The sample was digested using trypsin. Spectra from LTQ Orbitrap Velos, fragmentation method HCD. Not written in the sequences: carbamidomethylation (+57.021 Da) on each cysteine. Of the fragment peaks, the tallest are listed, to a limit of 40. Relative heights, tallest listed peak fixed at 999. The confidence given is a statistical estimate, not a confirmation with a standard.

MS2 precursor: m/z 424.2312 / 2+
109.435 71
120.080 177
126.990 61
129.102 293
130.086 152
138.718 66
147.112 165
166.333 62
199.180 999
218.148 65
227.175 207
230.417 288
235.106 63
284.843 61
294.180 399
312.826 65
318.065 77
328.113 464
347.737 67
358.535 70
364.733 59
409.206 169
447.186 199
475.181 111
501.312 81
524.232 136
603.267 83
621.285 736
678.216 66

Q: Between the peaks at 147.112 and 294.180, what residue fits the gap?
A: Observed difference: 147.068. Matching residue: phenylalanine (F). Residue mass: 147.068.

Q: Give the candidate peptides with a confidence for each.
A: LLPDDFK
ID confidence: 98%

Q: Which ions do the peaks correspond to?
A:
| m/z | ion |
|---|---|
| 147.11 | y1 |
| 294.18 | y2 |
| 409.21 | y3 |
| 524.23 | y4 |
| 621.29 | y5 |
| 227.18 | b2 |
| 129.10 | y1-H2O |
| 130.09 | y1-NH3 |
| 199.18 | a2 |
| 328.11 | PDD internal |
| 475.18 | PDDF internal |
| 120.08 | imm(F) |

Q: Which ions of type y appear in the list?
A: y1, y2, y3, y4 and y5.

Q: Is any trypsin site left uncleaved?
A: Zero.